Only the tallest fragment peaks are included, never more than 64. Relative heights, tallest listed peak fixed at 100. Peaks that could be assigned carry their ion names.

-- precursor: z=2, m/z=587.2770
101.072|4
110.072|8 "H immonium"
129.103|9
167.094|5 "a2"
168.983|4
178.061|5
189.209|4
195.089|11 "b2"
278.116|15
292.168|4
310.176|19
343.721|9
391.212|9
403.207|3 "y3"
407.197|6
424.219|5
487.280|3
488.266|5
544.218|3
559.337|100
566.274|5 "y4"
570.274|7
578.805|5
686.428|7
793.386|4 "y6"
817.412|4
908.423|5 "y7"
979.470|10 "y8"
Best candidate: GHADNIYNNR
Reliability: very strong
Competing matches: nothing close
Molecular formula: C48H72N18O17; Theoretical neutral mass: 1172.5323 Da; Precursor error: +6.1 ppm; Explained intensity: 19%; Bond coverage: 5 of 9; Protein match: Ribonuclease H (rnhA, A0A1M6J4T1); Residues whose order the peaks leave open: G1-H2, N5-I6, N8-R10

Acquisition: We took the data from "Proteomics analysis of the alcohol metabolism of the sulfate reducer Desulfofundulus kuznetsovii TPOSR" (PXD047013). Sample from Desulfofundulus sp. TPOSR. Experimental condition: strain: TPOSR (DSM 110707); genome: GCF_011393055.1; material: cells; treatment: lactate (20 mM) as electron donor; time: mid-exponential phase. Proteins were proteolysed with trypsin. Precursors were fragmented using HCD; instrument: Orbitrap Exploris 480.